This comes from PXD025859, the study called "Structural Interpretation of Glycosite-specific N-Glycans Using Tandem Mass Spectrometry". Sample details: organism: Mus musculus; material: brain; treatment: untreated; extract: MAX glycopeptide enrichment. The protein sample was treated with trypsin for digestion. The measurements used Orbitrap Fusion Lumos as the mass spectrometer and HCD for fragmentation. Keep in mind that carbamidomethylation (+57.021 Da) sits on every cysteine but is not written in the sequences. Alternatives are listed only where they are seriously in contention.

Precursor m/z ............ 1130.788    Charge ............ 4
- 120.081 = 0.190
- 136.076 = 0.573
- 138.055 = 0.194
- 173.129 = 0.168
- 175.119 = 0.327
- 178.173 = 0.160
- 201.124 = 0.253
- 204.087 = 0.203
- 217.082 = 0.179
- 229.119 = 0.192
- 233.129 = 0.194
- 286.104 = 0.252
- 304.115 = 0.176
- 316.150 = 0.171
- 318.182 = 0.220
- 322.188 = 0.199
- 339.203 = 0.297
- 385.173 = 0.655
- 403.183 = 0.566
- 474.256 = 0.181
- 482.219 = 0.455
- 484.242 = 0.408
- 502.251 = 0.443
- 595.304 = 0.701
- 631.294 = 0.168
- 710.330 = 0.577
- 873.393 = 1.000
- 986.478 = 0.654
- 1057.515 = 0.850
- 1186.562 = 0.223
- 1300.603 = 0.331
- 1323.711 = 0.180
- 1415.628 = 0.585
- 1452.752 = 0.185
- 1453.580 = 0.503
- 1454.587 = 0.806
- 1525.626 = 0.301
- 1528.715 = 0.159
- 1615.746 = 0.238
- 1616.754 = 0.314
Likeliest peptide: VSDTVVEPYNATLSVHQLVENTDETYSIDNEALYDICFR (fairly confident)
Formula: C197H299N49O71S | Monoisotopic mass: 4519.1013 Da | Matched intensity: 76% | Cleavages seen: 15 of 38 | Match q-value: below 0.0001
Assignments: 175.119 (y(1)), 322.188 (y(2)), 482.219 (y(3)), 595.304 (y(4)), 710.330 (y(5)), 873.393 (y(6)), 986.478 (y(7)), 1057.515 (y(8)), 1186.562 (y(9)), 1300.603 (y(10)), 1415.628 (y(11)), 1528.715 (y(12)), 1615.746 (y(13)), 403.183 (b(4)), 502.251 (b(5)), 385.173 (b(4)-H2O), 484.242 (b(5)-H2O), 474.256 (a(5)), 173.129 (int TV-CO), 201.124 (int TV), 217.082 (int DT), 229.119 (int VE), 286.104 (int SDT-H2O), 304.115 (int SDT), 316.150 (int DTV), 120.081 (immonium F), 136.076 (immonium Y), 1616.754 (y(13)+i)